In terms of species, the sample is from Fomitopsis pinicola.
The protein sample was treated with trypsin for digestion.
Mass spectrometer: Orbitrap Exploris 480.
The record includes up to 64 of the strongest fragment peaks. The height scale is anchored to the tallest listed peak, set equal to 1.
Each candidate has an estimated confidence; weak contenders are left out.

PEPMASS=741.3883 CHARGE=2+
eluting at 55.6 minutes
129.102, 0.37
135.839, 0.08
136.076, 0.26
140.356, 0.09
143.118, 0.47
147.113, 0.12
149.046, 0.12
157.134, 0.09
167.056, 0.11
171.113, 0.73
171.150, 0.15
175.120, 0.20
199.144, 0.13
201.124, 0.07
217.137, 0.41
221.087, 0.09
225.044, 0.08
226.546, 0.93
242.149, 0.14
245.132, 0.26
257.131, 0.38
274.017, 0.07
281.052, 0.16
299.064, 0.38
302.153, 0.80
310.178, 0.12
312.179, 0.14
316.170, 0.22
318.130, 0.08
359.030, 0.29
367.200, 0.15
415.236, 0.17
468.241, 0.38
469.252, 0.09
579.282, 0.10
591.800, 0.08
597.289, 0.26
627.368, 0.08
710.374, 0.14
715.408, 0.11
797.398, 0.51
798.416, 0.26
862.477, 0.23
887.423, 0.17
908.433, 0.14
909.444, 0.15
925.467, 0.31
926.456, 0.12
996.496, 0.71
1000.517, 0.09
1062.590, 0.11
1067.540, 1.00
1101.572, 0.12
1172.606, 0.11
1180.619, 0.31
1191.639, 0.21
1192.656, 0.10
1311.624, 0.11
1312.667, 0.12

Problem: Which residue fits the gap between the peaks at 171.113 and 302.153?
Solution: A residue mass of 131.040, that of methionine (M), matches the observed gap of 131.040.

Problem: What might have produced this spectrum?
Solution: AVMLAAQSIETGYK
Match confidence: very high, 99%

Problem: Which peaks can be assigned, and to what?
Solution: 147.113 (y1), 310.178 (y2), 367.200 (y3), 468.241 (y4), 597.289 (y5), 710.374 (y6), 797.398 (y7), 925.467 (y8), 996.496 (y9), 1067.540 (y10), 1180.619 (y11), 171.113 (b2), 302.153 (b3), 415.236 (b4), 1172.606 (b12), 129.102 (y1-H2O), 579.282 (y5-H2O), 908.433 (y8-NH3), 143.118 (a2), 201.124 (int(SI)), 217.137 (int(ML-CO)), 245.132 (int(ML)), 316.170 (int(MLA)), 136.076 (imm. Y), 909.444 (y8-NH3 isotope)

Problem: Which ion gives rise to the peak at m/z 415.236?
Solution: Peak m/z 415.236 -> b4: the first 4 residues (AVML), charge 1+.

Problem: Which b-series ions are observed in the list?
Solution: b2, b3, b4 and b12.